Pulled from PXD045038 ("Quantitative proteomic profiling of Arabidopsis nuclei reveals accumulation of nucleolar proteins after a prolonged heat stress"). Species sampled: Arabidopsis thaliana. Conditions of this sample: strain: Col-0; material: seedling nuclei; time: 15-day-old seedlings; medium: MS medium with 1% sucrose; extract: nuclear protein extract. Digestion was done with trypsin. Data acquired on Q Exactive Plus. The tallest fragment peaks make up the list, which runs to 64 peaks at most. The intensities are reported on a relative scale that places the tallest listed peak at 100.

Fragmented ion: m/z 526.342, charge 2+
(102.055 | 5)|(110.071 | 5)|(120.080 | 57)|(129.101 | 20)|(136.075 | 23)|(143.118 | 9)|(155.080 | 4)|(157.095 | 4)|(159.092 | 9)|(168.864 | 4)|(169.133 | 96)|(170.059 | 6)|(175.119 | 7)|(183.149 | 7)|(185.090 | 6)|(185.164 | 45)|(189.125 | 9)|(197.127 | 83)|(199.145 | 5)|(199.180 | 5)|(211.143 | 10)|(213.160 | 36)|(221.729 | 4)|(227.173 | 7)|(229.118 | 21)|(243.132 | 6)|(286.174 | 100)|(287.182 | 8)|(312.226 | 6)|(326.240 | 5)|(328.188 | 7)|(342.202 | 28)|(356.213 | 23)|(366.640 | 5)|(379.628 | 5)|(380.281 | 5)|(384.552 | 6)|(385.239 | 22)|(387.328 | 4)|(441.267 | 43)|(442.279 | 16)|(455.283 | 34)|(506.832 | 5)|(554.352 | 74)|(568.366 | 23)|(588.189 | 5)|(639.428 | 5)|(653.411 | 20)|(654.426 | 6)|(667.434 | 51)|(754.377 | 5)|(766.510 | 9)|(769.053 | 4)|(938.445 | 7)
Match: IVVELIVPVA
Confidence: confident
Molecular formula: C51H90N10O13
Calculated mass: 1050.6689 Da
Intensity explained: 48%
Cleavages seen: 7 of 9
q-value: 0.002
Termini: one end was not made by the enzyme
Identified fragments: 189.125 (y2+) | 286.174 (y3+) | 385.239 (y4+) | 213.160 (b2+) | 312.226 (b3+) | 441.267 (b4+) | 554.352 (b5+) | 667.434 (b6+) | 766.510 (b7+) | 185.164 (a2+) | 326.240 (internal LIV) | 342.202 (internal VEL) | 356.213 (internal ELI) | 455.283 (internal VELI) | 102.055 (immonium E)